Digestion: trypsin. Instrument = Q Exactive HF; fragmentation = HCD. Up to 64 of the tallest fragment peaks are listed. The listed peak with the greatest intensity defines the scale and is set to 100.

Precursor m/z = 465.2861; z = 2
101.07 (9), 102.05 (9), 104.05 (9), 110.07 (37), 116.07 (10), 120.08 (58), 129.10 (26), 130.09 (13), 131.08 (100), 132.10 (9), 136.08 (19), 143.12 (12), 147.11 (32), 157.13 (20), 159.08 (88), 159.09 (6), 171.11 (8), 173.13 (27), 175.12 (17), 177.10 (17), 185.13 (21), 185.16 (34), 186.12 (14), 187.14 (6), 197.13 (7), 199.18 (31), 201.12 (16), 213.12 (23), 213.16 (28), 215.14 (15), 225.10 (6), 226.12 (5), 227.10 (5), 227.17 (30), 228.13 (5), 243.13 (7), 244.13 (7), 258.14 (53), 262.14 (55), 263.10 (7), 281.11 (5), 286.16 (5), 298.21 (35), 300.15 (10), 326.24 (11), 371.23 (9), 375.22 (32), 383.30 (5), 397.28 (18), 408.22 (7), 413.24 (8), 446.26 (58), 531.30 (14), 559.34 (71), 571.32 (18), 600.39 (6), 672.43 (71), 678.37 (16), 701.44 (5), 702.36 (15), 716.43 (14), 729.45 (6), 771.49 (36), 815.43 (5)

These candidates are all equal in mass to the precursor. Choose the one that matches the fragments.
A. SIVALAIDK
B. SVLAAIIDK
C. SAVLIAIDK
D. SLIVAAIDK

(C)
How many b and y ions match? 8 for A, 5 for B, 10 for C and 6 for D.

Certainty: almost certain, 99%
What each peak is: 131.08: a2 | 159.08: b2 | 559.34: y5 | 672.43: y6 | 446.26: y4 | 262.14: y2 | 258.14: b3 | 771.49: y7 | 298.21: int LIA | 185.16: int VL-CO | 375.22: y3 | 147.11: y1 | 199.18: int LI-CO | 227.17: int LI | 213.16: int VL | 129.10: y1-H2O | 185.13: int IA | 157.13: int IA-CO | 397.28: int AVLI | 130.09: y1-NH3 | 143.12: int AV-CO | 326.24: int VLI | 300.15: int AID | 371.23: b4 | 413.24: int IAID | 171.11: int AV | 244.13: y2-H2O